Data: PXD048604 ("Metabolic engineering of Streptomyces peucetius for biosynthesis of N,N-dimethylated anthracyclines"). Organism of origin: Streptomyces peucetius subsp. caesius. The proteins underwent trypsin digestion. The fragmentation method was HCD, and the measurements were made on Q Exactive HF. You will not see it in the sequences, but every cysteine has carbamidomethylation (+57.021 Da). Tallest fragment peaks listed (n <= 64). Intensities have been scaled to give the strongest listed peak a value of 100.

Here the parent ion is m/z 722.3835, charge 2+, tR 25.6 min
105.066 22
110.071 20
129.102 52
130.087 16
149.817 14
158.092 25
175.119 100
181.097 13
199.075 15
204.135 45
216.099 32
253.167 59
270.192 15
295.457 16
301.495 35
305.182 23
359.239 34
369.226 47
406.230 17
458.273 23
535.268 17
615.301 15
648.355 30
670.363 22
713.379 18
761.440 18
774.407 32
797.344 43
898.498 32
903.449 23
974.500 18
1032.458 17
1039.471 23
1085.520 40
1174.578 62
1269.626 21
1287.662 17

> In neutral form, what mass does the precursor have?
The neutral mass is 1442.752 Da, from (m/z − 1.00728) × 2.

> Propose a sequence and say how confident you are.
  LREAAENATELAR: firm

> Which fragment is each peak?
175.119 (y1), 359.239 (y3), 774.407 (y7), 903.449 (y8), 974.500 (y9), 1174.578 (y11), 270.192 (b2), 670.363 (b6), 1085.520 (b10), 1269.626 (b12), 158.092 (y1-17), 253.167 (b2-17), 713.379 (parent-18^2)
Looks chimeric with: SQDSEHLLETTGK [z=2] - 204.135 (y2), 216.099 (b2), 305.182 (y3), 406.230 (y4), 535.268 (y5), 648.355 (y6), 761.440 (y7), 797.344 (b7), 898.498 (y8), 1039.471 (b9)